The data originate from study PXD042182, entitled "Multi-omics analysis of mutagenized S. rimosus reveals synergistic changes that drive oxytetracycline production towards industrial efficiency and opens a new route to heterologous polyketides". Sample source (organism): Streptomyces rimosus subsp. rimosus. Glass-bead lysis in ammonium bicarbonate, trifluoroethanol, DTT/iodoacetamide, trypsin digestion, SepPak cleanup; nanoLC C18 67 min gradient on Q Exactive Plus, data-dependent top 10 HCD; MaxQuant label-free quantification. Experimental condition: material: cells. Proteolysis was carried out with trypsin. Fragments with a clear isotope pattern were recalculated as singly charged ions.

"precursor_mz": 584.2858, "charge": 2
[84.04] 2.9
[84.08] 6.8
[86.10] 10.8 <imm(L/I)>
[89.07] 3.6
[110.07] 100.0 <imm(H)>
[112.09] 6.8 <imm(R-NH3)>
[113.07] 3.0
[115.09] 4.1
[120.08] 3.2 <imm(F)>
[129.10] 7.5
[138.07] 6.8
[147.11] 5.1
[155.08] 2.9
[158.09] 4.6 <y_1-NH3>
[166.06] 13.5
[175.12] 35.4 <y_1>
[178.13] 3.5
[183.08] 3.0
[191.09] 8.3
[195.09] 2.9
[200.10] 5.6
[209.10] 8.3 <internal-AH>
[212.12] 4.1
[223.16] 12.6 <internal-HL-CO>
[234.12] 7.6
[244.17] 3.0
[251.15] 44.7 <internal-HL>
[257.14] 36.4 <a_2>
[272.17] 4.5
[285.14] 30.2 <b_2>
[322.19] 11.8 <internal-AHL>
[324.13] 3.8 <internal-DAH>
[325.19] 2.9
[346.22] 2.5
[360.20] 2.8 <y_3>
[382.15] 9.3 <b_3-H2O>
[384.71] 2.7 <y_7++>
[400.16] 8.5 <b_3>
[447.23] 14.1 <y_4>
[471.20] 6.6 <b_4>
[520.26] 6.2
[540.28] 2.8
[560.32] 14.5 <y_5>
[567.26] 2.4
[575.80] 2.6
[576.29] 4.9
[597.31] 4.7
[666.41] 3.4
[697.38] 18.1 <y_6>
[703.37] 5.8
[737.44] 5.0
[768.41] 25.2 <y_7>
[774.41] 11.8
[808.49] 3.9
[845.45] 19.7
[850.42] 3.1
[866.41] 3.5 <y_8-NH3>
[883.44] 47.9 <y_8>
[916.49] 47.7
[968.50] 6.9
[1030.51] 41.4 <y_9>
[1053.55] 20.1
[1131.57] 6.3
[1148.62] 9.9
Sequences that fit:
1) HFDAHLSANR | high
PTMs: none | Elemental formula: C50H74N18O15 | Theoretical neutral mass: 1166.5581 Da | Precursor mass error: -0.9 ppm | Matched intensity: 65% | Protein's organism: Streptomyces rimosus | Stretches of unproven order: A8-N9